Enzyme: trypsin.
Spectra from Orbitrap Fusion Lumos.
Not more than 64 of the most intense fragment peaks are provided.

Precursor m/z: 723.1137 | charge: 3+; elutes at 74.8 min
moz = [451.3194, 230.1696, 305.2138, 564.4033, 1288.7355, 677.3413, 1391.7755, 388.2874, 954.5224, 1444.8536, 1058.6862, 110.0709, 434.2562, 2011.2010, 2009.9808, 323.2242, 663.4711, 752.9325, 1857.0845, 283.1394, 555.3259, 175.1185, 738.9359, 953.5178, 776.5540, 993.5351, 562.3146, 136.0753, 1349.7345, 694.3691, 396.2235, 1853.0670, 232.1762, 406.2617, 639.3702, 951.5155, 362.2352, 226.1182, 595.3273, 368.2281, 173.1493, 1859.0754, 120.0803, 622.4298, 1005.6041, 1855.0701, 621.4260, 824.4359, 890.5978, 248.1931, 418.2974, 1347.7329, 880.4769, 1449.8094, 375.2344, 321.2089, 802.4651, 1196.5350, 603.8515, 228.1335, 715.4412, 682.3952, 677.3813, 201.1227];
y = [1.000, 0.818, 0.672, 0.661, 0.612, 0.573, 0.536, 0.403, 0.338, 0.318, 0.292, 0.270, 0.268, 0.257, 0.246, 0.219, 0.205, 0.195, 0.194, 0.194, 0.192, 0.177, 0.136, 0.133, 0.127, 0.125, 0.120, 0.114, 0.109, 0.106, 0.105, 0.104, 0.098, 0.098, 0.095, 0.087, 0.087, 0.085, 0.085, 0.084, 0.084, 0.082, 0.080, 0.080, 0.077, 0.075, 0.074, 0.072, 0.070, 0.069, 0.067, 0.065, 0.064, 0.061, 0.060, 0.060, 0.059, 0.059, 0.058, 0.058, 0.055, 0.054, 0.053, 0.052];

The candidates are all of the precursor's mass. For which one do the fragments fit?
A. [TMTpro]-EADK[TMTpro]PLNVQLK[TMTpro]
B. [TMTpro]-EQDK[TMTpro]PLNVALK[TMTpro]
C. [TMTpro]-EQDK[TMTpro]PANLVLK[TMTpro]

[TMTpro]-EQDK[TMTpro]PANLVLK[TMTpro], listed as C. Ion types: b and y; matched: 4 for A, 9 for B and 15 for C.

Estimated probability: 99%
Assigned peaks:
451.3194 → y1
564.4033 → y2
663.4711 → y3
776.5540 → y4
890.5978 → y5
1058.6862 → y7
434.2562 → b1
562.3146 → b2
677.3413 → b3
555.3259 → b4++
603.8515 → b5++
639.3702 → b6++
1391.7755 → b7
752.9325 → b8++
802.4651 → b9++
406.2617 → a1
283.1394 → internal PAN
396.2235 → internal PANL
715.4412 → internal K[TMTpro]PAN
305.2138 → cleaved tag